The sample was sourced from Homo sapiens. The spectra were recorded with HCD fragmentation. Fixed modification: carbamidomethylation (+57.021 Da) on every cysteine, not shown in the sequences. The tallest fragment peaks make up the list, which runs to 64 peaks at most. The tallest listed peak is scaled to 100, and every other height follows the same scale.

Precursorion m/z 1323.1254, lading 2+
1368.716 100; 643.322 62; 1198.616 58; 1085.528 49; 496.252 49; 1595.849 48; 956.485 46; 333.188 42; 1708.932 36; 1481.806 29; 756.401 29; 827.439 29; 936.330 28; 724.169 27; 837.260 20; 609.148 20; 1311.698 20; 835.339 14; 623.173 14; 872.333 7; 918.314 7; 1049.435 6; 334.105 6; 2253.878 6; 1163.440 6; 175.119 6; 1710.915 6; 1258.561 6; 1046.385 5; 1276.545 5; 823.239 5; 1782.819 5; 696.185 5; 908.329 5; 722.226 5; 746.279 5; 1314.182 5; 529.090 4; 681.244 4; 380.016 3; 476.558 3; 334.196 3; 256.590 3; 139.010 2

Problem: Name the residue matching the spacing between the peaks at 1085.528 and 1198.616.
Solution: Subtraction gives 113.088, which matches the residue mass of leucine or isoleucine (L/I) (113.084).

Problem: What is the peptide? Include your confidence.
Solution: LDCAMDACINLGLLEEALFYGTR (99%)

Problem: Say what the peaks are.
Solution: 1368.716 y12; 643.322 y5; 1198.616 y10; 1085.528 y9; 496.252 y4; 1595.849 y14; 956.485 y8; 333.188 y3; 1708.932 y15; 1481.806 y13; 756.401 y6; 827.439 y7; 1311.698 y11; 175.119 y1

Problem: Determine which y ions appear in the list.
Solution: y1, y3, y4, y5, y6, y7, y8, y9, y10, y11, y12, y13, y14 and y15.

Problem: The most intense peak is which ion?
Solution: Ion: y12. m/z: 1368.716. Corresponds to the last 12 residues (GLLEEALFYGTR), charge 1+.

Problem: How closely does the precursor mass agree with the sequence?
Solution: By calculation the m/z is 1323.1240, which means an error of +1.0 ppm.

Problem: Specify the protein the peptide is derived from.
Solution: Histone-lysine N-methyltransferase SMYD3 (SMYD3, Q9H7B4), residues 331 to 353.